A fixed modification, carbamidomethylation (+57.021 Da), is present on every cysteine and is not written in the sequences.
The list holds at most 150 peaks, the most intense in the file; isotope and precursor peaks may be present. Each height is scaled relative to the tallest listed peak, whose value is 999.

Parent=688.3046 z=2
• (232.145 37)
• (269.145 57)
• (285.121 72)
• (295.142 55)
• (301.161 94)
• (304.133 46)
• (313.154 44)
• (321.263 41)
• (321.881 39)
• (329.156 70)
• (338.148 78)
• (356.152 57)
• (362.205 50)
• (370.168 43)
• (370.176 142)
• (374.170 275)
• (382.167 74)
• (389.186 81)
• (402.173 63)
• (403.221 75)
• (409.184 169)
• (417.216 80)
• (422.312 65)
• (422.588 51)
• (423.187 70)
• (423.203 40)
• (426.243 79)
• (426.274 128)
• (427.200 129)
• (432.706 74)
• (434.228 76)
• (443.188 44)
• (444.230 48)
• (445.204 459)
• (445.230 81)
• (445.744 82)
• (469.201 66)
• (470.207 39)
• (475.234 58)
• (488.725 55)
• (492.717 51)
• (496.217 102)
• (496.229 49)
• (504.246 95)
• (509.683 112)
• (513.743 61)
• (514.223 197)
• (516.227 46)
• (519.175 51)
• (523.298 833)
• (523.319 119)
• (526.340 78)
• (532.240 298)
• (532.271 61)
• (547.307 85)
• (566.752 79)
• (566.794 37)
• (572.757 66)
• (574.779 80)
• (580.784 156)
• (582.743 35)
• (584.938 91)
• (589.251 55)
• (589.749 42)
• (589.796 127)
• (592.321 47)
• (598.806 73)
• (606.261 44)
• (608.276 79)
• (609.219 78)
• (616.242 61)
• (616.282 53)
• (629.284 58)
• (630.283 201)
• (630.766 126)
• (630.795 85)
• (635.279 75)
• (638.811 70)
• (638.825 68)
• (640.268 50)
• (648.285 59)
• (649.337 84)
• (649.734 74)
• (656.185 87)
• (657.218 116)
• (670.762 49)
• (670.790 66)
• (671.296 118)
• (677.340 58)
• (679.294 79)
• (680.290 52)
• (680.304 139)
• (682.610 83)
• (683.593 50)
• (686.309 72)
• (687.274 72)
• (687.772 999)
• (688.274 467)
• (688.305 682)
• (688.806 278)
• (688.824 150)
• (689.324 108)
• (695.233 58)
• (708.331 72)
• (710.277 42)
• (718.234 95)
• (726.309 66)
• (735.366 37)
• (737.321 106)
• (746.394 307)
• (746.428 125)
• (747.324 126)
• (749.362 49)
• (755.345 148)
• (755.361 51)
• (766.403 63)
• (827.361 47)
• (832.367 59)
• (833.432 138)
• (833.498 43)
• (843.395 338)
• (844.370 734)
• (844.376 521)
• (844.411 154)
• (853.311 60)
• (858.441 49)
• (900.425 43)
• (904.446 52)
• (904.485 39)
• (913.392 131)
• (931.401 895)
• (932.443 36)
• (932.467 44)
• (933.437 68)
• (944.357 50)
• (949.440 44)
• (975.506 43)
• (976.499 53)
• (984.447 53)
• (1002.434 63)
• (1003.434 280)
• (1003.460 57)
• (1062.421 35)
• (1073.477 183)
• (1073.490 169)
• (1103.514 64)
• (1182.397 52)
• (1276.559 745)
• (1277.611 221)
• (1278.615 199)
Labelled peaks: y4 (426.243), y5 (523.298), y7 (747.324), y8 (844.370), y9 (931.401), y10 (1002.434), y11 (1073.477), y12++ (572.757), y13++ (616.282), b5 (374.170), b6 (445.204), b7 (532.240), b8 (629.284), b9 (686.309), b10 (853.311), y6-H3PO4 (592.321), y7-H3PO4 (649.337), y8-H3PO4 (746.394), y9-H3PO4 (833.432), y9-H2O (913.392), y9-H3PO4++ (417.216), y10-H3PO4 (904.446), y10-H2O (984.447), y10-H2O++ (492.717), y11-H3PO4 (975.506), b4-H2O (285.121), b5-H2O (356.152), b6-H2O (427.200), b7-H2O (514.223), b10-H3PO4 (755.345), b12-H3PO4 (949.440), b14-H3PO4 (1103.514), parent-H2O++ (679.294), parent++ (688.305), parent++ M+1 (688.806)
Peptide matches: {"GSSAAASPGS[+79.9663]PPPGR": 0.99}
Modifications: phosphorylation on S10
Mass error: +1.3 ppm
Bond coverage: 10 of 14
Source protein: Serine/threonine-protein kinase 32C (STK32C, Q86UX6)
Residues: 9-23
Precursor neutral mass: 1374.595 Da
Order not shown by the fragments: G1-S2, P12-R15

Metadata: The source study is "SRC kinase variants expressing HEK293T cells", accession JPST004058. The sample is from Homo sapiens. The sample: strain: HEK293T; material: cell lysate; extract: TiO2 phosphopeptide enrichment. The protease here was trypsin.